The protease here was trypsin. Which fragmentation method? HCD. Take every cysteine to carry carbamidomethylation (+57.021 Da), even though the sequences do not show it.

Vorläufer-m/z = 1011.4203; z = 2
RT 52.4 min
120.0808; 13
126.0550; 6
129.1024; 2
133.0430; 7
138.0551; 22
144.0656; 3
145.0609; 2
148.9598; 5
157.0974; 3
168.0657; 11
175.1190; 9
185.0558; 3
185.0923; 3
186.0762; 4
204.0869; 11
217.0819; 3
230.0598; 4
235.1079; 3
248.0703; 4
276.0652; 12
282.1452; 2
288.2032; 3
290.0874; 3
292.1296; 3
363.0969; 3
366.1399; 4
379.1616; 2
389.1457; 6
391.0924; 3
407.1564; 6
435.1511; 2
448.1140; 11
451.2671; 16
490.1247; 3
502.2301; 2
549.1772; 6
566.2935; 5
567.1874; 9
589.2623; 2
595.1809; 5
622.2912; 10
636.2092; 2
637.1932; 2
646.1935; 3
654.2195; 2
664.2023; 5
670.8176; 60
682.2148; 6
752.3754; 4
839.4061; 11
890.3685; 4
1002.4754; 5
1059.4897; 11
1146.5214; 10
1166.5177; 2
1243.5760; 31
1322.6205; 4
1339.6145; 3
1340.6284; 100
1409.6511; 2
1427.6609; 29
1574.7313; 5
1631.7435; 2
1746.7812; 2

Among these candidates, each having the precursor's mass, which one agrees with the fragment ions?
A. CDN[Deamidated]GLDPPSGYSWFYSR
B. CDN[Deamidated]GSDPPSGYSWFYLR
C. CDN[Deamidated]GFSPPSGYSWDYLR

CDN[Deamidated]GFSPPSGYSWDYLR, choice C.

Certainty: confident
Fragment ions: 175.1190 y1, 288.2032 y2, 451.2671 y3, 566.2935 y4, 752.3754 y5, 839.4061 y6, 1002.4754 y7, 1059.4897 y8, 1146.5214 y9, 1243.5760 y10, 622.2912 y10²⁺, 1340.6284 y11, 670.8176 y11²⁺, 1427.6609 y12, 1574.7313 y13, 1631.7435 y14, 1746.7812 y15, 276.0652 b2, 391.0924 b3, 448.1140 b4, 595.1809 b5, 682.2148 b6, 1322.6205 y11-H2O, 1409.6511 y12-H2O, 664.2023 b6-H2O, 133.0430 a1, 248.0703 a2, 363.0969 a3, 567.1874 a5, 654.2195 a6, 145.0609 internal SG, 157.0974 internal SP-CO, 185.0923 internal SP, 235.1079 internal FS, 282.1452 internal SPP, 292.1296 internal GFS, 389.1457 internal SWD, 407.1564 internal N[Deamidated]GFS, 435.1511 internal DN[Deamidated]GF, 502.2301 internal PPSGY, 589.2623 internal PPSGYS, 120.0808 imm(F)